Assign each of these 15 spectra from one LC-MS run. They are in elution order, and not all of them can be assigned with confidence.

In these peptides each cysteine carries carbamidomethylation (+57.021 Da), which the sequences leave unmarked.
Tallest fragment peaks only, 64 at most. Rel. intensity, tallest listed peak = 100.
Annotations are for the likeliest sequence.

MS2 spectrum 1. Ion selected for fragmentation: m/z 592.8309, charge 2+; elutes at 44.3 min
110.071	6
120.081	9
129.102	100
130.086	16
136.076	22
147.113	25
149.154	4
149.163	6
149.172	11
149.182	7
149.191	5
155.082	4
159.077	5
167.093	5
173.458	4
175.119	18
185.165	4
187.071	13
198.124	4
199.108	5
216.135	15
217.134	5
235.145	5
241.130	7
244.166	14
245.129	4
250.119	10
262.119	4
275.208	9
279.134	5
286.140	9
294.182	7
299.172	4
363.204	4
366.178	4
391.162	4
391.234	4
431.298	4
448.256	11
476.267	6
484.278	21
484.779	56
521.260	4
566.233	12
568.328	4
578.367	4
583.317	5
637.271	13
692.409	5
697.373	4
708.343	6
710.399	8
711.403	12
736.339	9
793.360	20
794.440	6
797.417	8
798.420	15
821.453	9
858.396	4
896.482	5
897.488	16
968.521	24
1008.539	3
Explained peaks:
ion	m/z
y(1) +K	147.113
y(2) +K	275.208
y(4) +GV	431.298
y(5) +F	578.367
y(6) +N	692.409
y(7) +E	821.453
y(8) +F	968.521
b(2) +SK	216.135
b(3) +F	363.204
y(1)-H2O	129.102
y(1)-NH3	130.086
b(2)-H2O	198.124
b(2)-NH3	199.108
b(7)-NH3	793.360
precursor-H2O^2	583.317
FEN internal	391.162
F immonium	120.081
Matches:
  SKFENFGVKK picked at isotope +1 (prob. 99%)
Backbone bonds with an ion: 7 of 9 | Organism: Fusobacterium nucleatum | Neutral mass: 1183.647 Da (M+1 peak)

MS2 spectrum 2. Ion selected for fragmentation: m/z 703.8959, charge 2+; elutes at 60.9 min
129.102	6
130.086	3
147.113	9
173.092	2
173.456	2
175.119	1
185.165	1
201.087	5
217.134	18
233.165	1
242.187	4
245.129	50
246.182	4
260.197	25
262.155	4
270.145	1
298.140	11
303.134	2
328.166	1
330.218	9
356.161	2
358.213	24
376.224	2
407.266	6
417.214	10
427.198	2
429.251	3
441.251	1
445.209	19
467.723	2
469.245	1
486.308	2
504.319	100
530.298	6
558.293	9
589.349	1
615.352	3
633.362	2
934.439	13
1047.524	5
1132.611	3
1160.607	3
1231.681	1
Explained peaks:
ion	m/z
y(1) +K	147.113
y(2) +V	246.182
b(9)	934.439
b(9)^2	467.723
b(10) +I	1047.524
b(11) +I	1160.607
y(1)-H2O	129.102
y(1)-NH3	130.086
a(11)	1132.611
Matches:
  SLRGYGQGDIIVK picked at isotope +1 (prob. 85%)
  another sequence or form (prob. 15%)
Backbone bonds with an ion: 4 of 12 | Organism: Fusobacterium nucleatum | Neutral mass: 1405.777 Da (M+1 peak)

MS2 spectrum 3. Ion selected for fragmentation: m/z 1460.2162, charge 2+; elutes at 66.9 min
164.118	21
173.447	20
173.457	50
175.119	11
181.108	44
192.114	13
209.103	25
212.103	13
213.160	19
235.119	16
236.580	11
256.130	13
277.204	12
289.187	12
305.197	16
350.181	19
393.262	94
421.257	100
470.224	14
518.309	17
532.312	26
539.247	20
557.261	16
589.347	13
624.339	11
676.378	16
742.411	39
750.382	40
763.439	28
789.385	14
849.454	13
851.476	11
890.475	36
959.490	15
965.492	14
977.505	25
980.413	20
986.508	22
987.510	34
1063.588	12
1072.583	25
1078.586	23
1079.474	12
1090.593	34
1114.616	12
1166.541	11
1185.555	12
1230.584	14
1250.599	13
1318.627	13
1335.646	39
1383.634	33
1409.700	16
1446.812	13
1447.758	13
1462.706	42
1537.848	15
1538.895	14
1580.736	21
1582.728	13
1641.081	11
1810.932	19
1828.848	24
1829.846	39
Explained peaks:
ion	m/z
y(3) +AAK	289.187
y(6) +GSV	532.312
y(8) +SM	750.382
y(9) +V	849.454
y(10) +H	986.508
y(12) +ED	1230.584
y(18)	1829.846
y(26)^2	1318.627
b(2) +VL	213.160
b(4) +AH	421.257
b(5) +P	518.309
b(6) +A	589.347
b(7) +S	676.378
b(9) +VD	890.475
b(10) +S	977.505
b(11) +I	1090.593
b(10)-H2O	959.490
b(11)-H2O	1072.583
b(23)-H2O^2	1185.555
a(4)	393.262
PAS internal	256.130
PASVD internal	470.224
PASVDS internal	557.261
Matches:
  VLAHPASVDSIPTSANQ(deam)EDHVSMGSVAAK (prob. 45%)
  VLAHPASVDSIPTSAN(deam)QEDHVSMGSVAAK (prob. 30%)
  VLAHPASVDSIPTSANQEDHVSMGSVAAK picked at isotope +1 (prob. 15%)
Either deamidation, or the instrument picked a heavier isotope.
Organism: Fusobacterium nucleatum | Neutral mass: 2918.418 Da

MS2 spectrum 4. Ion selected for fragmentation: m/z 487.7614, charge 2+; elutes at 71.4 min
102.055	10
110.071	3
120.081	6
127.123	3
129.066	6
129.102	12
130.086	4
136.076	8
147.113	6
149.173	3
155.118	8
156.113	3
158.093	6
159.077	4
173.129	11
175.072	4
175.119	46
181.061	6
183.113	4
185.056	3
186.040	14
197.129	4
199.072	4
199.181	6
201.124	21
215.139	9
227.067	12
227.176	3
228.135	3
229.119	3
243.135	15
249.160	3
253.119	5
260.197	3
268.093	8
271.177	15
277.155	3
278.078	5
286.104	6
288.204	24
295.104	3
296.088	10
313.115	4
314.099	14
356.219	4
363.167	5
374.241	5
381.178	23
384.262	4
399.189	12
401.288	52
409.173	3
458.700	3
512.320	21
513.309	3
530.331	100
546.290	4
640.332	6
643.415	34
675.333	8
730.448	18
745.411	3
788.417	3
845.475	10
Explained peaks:
ion	m/z
y(1) +R	175.119
y(2) +L	288.204
y(3) +L	401.288
y(4) +E	530.331
y(5) +I	643.415
y(6) +S	730.448
y(7) +N(deam)	845.475
y(1)-NH3	158.093
y(2)-NH3	271.177
y(3)-NH3	384.262
y(4)-H2O	512.320
y(4)-NH3	513.309
b(2)-H2O	227.067
b(3)-H2O	314.099
a(1)	102.055
SI-CO internal	173.129
SI-H2O internal	183.113
LL-CO internal	199.181
SI internal	201.124
IE-CO internal	215.139
LL internal	227.176
IE internal	243.135
IEL internal	356.219
Matches:
  EN(deam)SIELLR (prob. 99%)
Error: +0.2 ppm | Backbone bonds with an ion: 7 of 7 | Organism: Fusobacterium nucleatum | Neutral mass: 973.508 Da

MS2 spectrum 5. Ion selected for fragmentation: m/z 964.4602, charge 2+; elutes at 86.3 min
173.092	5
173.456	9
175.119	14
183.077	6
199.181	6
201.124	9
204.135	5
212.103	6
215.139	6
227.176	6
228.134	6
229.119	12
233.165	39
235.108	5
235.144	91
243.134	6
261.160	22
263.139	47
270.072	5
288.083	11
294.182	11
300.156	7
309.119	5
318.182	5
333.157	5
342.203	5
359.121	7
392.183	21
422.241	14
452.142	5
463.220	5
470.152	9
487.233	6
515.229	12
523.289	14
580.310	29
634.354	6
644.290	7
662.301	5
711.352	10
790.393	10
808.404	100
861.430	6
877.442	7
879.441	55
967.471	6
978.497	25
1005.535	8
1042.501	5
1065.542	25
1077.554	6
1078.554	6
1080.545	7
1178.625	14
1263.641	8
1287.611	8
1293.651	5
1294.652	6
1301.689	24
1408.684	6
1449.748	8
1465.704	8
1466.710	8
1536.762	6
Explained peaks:
ion	m/z
y(2) +FK	294.182
y(4) +GA	422.241
y(5) +T	523.289
y(6) +G	580.310
y(7) +M	711.352
y(8) +P	808.404
y(9) +A	879.441
y(11) +SV	1065.542
y(12) +L	1178.625
y(13) +D	1293.651
y(14) +N(deam)	1408.684
y(15) +G	1465.704
b(2) +YV	263.139
b(3) +E	392.183
b(4) +A	463.220
y(8)-H2O	790.393
y(9)-H2O	861.430
a(2)	235.144
LS internal	201.124
VE internal	229.119
GN(deam)D internal	288.083
VEA internal	300.156
AGN(deam)D internal	359.121
PMGTGA internal	515.229
y(13) M+1	1294.652
y(15) M+1	1466.710
Matches:
  YVEAGN(deam)DLSVAPMGTGAFK (prob. 98%)
Error: +1.3 ppm | Backbone bonds with an ion: 14 of 18 | Organism: Fusobacterium nucleatum | Neutral mass: 1926.906 Da

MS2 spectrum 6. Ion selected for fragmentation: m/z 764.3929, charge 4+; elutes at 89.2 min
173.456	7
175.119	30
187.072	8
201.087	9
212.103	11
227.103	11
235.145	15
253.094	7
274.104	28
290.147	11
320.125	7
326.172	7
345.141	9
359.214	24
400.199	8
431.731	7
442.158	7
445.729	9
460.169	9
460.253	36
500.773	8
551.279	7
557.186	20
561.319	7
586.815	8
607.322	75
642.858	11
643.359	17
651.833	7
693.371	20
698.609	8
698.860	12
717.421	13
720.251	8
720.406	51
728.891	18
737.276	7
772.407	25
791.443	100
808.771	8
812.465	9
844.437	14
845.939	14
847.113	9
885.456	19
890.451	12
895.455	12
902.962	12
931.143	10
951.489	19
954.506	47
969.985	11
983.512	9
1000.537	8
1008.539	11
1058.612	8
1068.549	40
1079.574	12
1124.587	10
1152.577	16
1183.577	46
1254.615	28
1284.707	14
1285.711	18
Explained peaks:
ion	m/z
y(1) +R	175.119
y(6)	717.421
y(6)^2	359.214
y(9) +PAD	1000.537
y(9)^2	500.773
y(11)^2 +AT	586.815
y(14)^2 +GGV	693.371
y(15)^2 +A	728.891
y(16)^2 +S	772.407
y(17)^2 +F	845.939
y(18)^2 +N	902.962
y(19)^2 +P	951.489
y(24)^3	808.771
y(25)^3 +N(deam)	847.113
y(26)^3 +D	885.456
y(27)^3 +H	931.143
y(27)^4	698.609
b(3) +YVH	400.199
b(10)	1152.577
y(9)-NH3	983.512
a(2)	235.145
a(10)	1124.587
y(27)^4 M+1	698.860
Matches:
  YVHDN(deam)GRLPVPNFSAGGVATPADAALMRR picked at isotope +1 (prob. 85%)
  another sequence or form (prob. 15%)
Backbone bonds with an ion: 14 of 28 | Organism: Fusobacterium nucleatum | Neutral mass: 3053.542 Da (M+1 peak)

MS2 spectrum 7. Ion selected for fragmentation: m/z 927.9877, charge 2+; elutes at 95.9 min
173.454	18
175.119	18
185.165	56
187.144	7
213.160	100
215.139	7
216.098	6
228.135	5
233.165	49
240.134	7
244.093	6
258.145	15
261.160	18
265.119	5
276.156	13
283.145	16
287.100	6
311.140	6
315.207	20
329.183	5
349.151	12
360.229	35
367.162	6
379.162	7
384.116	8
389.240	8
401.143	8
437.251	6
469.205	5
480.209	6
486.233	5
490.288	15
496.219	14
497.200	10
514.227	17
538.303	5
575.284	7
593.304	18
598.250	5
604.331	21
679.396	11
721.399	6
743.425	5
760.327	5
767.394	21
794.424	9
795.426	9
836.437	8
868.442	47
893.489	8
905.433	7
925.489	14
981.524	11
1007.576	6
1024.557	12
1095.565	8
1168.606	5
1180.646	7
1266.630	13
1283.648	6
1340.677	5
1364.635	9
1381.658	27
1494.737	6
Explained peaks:
ion	m/z
y(2) +EK	276.156
y(3) +I	389.240
y(4) +T	490.288
y(5) +N	604.331
y(6) +Y	767.394
y(7) +T	868.442
y(8) +I	981.524
y(9) +N	1095.565
y(11) +GN	1266.630
y(12) +N(deam)	1381.658
y(13) +I	1494.737
b(2) +VL	213.160
b(3) +F	360.229
y(2)-H2O	258.145
y(12)-NH3	1364.635
a(2)	185.165
IT-CO internal	187.144
IT internal	215.139
NT internal	216.098
NI internal	228.135
LF-CO internal	233.165
LF internal	261.160
TY internal	265.119
N(deam)GN internal	287.100
NIT internal	329.183
TYN internal	379.162
N(deam)GNN internal	401.143
TYNT internal	480.209
Matches:
  VLFIN(deam)GNNITYNTIEK picked at isotope +1 (prob. 90%)
Backbone bonds with an ion: 12 of 15 | Organism: Fusobacterium nucleatum | Neutral mass: 1853.961 Da (M+1 peak)

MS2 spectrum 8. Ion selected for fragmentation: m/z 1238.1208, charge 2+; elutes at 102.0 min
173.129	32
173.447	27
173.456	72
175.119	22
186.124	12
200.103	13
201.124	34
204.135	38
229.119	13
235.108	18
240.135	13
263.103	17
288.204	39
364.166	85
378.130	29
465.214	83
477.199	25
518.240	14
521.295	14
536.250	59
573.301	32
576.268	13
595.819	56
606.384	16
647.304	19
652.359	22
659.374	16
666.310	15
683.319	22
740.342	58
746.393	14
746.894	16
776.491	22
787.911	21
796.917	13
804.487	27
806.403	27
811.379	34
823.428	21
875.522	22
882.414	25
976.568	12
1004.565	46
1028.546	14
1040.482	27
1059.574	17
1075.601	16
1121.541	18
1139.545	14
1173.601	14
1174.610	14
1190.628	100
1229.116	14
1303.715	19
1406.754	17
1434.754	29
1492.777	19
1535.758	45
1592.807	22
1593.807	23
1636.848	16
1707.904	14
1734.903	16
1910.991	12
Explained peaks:
ion	m/z
y(2) +GK	204.135
y(3) +C	364.166
y(4) +T	465.214
y(5) +A	536.250
y(6) +F	683.319
y(7) +G	740.342
y(8) +A	811.379
y(9) +A	882.414
y(11) +GT	1040.482
b(4)	521.295
b(7) +IGI	804.487
b(8) +A	875.522
b(9) +E	1004.565
b(10) +A	1075.601
b(11) +D	1190.628
b(12) +L	1303.715
b(12)^2	652.359
b(13) +M	1434.754
b(14)^2 +G	746.393
b(15)^2 +T	796.917
b(17) +AA	1734.903
y(2)-H2O	186.124
y(5)-H2O	518.240
b(11)-NH3	1173.601
b(15)-H2O^2	787.911
b(16)-H2O^2	823.428
a(7)	776.491
a(9)	976.568
a(13)	1406.754
precursor-NH3^2	1229.116
AAG internal	200.103
DL-CO internal	201.124
DL internal	229.119
b(14)^2 M+1	746.894
b(11)-NH3 M+1	1174.610
Matches:
  RHLNIGIAEADLMGTAAGFATCGK picked at isotope +1 (prob. 99%)
Backbone bonds with an ion: 17 of 23 | Organism: Fusobacterium nucleatum | Neutral mass: 2474.227 Da (M+1 peak)

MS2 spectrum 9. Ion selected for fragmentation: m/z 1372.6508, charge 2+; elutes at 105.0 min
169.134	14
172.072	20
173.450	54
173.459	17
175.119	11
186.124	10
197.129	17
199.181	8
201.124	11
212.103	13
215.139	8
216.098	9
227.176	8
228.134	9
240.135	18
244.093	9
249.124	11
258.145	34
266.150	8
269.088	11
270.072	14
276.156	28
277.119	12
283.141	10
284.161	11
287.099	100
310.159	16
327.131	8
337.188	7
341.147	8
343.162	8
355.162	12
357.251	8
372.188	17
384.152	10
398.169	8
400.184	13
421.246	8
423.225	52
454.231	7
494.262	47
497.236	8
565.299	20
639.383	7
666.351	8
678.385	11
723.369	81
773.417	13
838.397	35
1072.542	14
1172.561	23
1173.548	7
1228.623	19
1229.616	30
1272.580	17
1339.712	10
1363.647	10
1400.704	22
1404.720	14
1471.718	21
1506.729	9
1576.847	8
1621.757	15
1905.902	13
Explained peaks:
ion	m/z
y(2) +EK	276.156
y(3) +F	423.225
y(4) +A	494.262
y(5) +A	565.299
y(6) +T	666.351
y(7) +G	723.369
y(8) +N(deam)	838.397
y(12)	1272.580
y(22)^2	1172.561
b(2) +GN	172.072
b(3) +D	287.099
b(4) +L	400.184
b(5) +P	497.236
b(14)	1471.718
b(18)	1905.902
y(2)-H2O	258.145
b(3)-H2O	269.088
b(3)-NH3	270.072
a(4)	372.188
precursor-NH3^2	1363.647
PV-CO internal	169.134
PV internal	197.129
TF internal	249.124
PVS-H2O internal	266.150
FE internal	277.119
PVS internal	284.161
NDL internal	343.162
Matches:
  GNDLPVSAFLGREDGTFEN(deam)GTAAFEK picked at isotope +1 (prob. 90%)
Backbone bonds with an ion: 12 of 25 | Organism: Fusobacterium nucleatum | Neutral mass: 2743.287 Da (M+1 peak)

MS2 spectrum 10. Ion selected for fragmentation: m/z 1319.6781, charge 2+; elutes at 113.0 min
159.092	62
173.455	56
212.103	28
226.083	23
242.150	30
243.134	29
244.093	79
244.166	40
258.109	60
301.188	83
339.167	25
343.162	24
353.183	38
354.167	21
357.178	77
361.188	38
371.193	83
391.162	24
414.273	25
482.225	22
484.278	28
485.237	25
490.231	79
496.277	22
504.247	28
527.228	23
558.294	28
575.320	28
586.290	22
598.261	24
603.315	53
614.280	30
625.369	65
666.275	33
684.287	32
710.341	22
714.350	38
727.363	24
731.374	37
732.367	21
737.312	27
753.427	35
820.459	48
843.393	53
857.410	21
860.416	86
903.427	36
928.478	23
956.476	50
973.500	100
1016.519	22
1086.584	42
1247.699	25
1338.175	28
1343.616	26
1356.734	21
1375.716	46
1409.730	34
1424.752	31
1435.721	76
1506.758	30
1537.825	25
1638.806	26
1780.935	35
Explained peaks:
ion	m/z
y(2) +PK	244.166
y(3) +G	301.188
y(4) +I	414.273
y(6) +PN	625.369
y(8) +GA	753.427
y(14)	1424.752
y(15) +I	1537.825
y(17) +GW	1780.935
b(3) +EGA	258.109
b(8)	857.410
b(5)-H2O	527.228
b(6)-H2O	598.261
DGA internal	244.093
W immonium	159.092
Matches:
  EGAWTAQLGWIATVREDGAPNIGPK picked at isotope +1 (prob. 90%)
Backbone bonds with an ion: 9 of 24 | Organism: Fusobacterium nucleatum | Neutral mass: 2637.342 Da (M+1 peak)

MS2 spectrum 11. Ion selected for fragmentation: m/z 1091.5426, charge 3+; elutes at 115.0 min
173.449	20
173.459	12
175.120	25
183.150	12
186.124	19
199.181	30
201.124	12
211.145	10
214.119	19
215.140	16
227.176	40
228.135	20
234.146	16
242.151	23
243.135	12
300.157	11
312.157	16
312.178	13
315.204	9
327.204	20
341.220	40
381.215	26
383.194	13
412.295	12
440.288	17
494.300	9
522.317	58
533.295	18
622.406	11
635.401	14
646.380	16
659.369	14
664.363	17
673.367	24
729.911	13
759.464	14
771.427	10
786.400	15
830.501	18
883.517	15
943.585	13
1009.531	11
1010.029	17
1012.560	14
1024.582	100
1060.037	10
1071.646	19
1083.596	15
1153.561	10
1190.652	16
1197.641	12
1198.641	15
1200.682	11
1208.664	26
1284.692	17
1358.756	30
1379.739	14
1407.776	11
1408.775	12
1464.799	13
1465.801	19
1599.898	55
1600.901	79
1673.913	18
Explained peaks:
ion	m/z
y(2) +SK	234.146
y(3) +F	381.215
y(4) +I	494.300
y(6) +EY	786.400
y(9) +YGF	1153.561
b(6)	622.406
b(10)	1024.582
b(12) +PS	1208.664
b(13)^2 +H	673.367
b(14)^2 +I	729.911
b(20)^2	1060.037
b(12)-H2O	1190.652
b(13)-H2O^2	664.363
b(15)-H2O^2	771.427
Matches:
  RALPAISISDPSHITCVANDYGFEYIFSK picked at isotope +1 (prob. 90%)
Backbone bonds with an ion: 10 of 28 | Organism: Fusobacterium nucleatum | Neutral mass: 3271.606 Da (M+1 peak)

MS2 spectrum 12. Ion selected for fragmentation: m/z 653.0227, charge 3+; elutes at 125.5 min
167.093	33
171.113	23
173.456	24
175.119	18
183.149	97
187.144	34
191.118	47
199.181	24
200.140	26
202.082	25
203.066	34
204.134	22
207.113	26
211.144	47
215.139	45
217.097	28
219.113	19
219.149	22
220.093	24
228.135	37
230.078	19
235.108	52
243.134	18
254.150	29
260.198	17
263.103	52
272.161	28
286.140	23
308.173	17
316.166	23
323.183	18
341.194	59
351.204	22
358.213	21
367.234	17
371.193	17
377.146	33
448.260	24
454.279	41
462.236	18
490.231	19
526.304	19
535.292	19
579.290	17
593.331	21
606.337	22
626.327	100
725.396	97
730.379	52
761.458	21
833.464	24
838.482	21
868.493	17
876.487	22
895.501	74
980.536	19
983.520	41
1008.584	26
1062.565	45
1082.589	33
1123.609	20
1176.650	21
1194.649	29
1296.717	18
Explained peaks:
ion	m/z
y(2) +GK	204.134
y(3) +F	351.204
y(5) +IE	593.331
y(7) +FK	868.493
y(8) +D	983.520
y(9) +V	1082.589
y(11) +TL	1296.717
b(2) +FD	263.103
b(3) +N	377.146
b(4) +I	490.231
y(4)-H2O	462.236
y(15)-H2O^2	838.482
a(2)	235.108
GIT-H2O internal	254.150
GIT internal	272.161
Matches:
  FDNIGITLVDFKIEFGK picked at isotope +1 (prob. 99%)
Backbone bonds with an ion: 10 of 16 | Organism: Fusobacterium nucleatum | Neutral mass: 1956.046 Da (M+1 peak)

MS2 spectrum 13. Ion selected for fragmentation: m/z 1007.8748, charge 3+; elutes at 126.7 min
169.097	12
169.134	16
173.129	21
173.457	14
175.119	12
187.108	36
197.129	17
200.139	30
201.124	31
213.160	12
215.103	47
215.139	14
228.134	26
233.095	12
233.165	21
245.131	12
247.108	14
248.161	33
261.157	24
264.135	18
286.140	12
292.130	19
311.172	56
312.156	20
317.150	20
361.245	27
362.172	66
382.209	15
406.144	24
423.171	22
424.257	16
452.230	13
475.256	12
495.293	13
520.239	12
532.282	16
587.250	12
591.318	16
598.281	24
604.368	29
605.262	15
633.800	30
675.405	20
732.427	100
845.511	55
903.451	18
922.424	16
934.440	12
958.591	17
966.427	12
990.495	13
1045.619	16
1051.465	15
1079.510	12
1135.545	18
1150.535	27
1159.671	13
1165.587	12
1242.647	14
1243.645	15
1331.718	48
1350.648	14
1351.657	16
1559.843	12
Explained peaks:
ion	m/z
y(2) +TK	248.161
y(3) +I	361.245
y(6) +GSV	604.368
y(7) +A	675.405
y(8) +G	732.427
y(9) +I	845.511
y(10) +L	958.591
y(11) +S	1045.619
y(12) +N	1159.671
y(14) +GD	1331.718
b(2) +DV	215.103
b(3) +F	362.172
b(4) +I	475.256
b(5) +G	532.282
a(2)	187.108
IGD internal	286.140
PVN internal	311.172
APVN internal	382.209
PVNI internal	424.257
Matches:
  DVFIGSDTM(ox)LVAPVNIGDNSLIGAGSVITK picked at isotope +2 (prob. 55%)
  DVFIGSDTMLVAP(ox)VNIGDNSLIGAGSVITK picked at isotope +2 (prob. 20%)
  DVFIGSDTM(ox)LVAPVN(deam)IGDNSLIGAGSVITK picked at isotope +1 (prob. 10%)
Organism: Fusobacterium nucleatum | Neutral mass: 3020.603 Da (M+2 peak)

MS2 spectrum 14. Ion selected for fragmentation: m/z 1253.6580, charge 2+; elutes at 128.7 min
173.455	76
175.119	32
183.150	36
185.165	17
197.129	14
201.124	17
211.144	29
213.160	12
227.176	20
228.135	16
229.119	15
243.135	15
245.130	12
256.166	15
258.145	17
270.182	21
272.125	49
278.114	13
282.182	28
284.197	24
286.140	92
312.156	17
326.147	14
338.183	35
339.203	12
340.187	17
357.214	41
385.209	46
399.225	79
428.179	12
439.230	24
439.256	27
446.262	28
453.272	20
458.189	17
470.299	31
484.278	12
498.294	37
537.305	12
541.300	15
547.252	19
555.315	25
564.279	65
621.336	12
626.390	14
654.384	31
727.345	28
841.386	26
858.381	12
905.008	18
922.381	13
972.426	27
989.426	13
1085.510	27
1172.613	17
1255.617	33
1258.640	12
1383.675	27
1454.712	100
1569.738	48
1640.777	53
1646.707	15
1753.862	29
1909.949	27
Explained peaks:
ion	m/z
y(1) +R	175.119
y(2) +Y	338.183
y(4) +PE	564.279
y(5) +Y	727.345
y(6) +N	841.386
y(7) +M	972.426
y(8) +L	1085.510
y(10) +GL	1255.617
y(11) +Q	1383.675
y(12) +A	1454.712
y(13) +N(deam)	1569.738
y(14) +A	1640.777
y(15) +I	1753.862
y(17) +GV	1909.949
b(3) +VDG	272.125
b(4) +L	385.209
b(5) +L	498.294
b(7) +VG	654.384
y(4)-NH3	547.252
a(4)	357.214
a(5)	470.299
a(7)	626.390
LV-CO internal	185.165
LV internal	213.160
LL internal	227.176
LM internal	245.130
VGV internal	256.166
LVG internal	270.182
NY internal	278.114
GLL internal	284.197
DGL internal	286.140
DGLL internal	399.225
Matches:
  VDGLLVGVIAN(deam)AQGLLMNYPEYR (prob. 99%)
Error: +3.1 ppm | Backbone bonds with an ion: 18 of 22 | Organism: Fusobacterium nucleatum | Neutral mass: 2505.301 Da

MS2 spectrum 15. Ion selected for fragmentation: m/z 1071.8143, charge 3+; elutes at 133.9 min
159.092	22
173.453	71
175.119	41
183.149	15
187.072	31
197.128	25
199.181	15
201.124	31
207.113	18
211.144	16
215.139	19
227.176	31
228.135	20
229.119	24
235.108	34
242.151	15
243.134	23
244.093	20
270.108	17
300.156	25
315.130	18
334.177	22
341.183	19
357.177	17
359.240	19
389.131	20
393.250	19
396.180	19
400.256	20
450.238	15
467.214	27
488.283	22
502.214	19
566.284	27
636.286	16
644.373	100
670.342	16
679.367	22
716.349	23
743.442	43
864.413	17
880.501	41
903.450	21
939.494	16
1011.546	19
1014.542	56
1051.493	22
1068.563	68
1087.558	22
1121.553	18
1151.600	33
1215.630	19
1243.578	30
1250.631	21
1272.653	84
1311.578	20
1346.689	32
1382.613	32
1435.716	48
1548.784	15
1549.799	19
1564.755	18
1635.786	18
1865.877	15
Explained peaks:
ion	m/z
y(1) +R	175.119
y(3) +AL	359.240
y(4) +E	488.283
y(6) +GV	644.373
y(7) +V	743.442
y(8) +H	880.501
y(9) +M	1011.546
y(10) +G	1068.563
y(11) +F	1215.630
y(12) +G	1272.653
y(13) +Y	1435.716
y(14) +E	1564.755
y(15) +A	1635.786
y(23)^2	1243.578
GEG internal	244.093
VEA internal	300.156
GVEA internal	357.177
W immonium	159.092
Matches:
  NGEGPSWGSSLFEDN(deam)AEYGFGMHVGVEALR (prob. 70%)
  N(deam)GEGPSWGSSLFEDNAEYGFGMHVGVEALR (prob. 15%)
  another sequence or form (prob. 15%)
The fragments leave the site open.
Neutral mass: 3212.421 Da

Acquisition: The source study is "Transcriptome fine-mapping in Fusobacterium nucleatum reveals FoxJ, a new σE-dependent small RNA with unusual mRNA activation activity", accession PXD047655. Sample: Fusobacterium nucleatum subsp. nucleatum ATCC 23726. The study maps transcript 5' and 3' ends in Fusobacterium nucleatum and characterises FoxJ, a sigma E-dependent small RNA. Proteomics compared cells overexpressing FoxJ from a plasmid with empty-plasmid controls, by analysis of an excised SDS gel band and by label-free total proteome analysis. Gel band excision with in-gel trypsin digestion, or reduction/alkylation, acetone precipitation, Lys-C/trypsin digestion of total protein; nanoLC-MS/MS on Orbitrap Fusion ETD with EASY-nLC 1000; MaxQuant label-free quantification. Sample details: strain: ATCC 23726; material: cells; genome: NZ_CP028109.1. The proteins had been digested by trypsin. The fragmentation method was HCD, and the measurements were made on Orbitrap Fusion.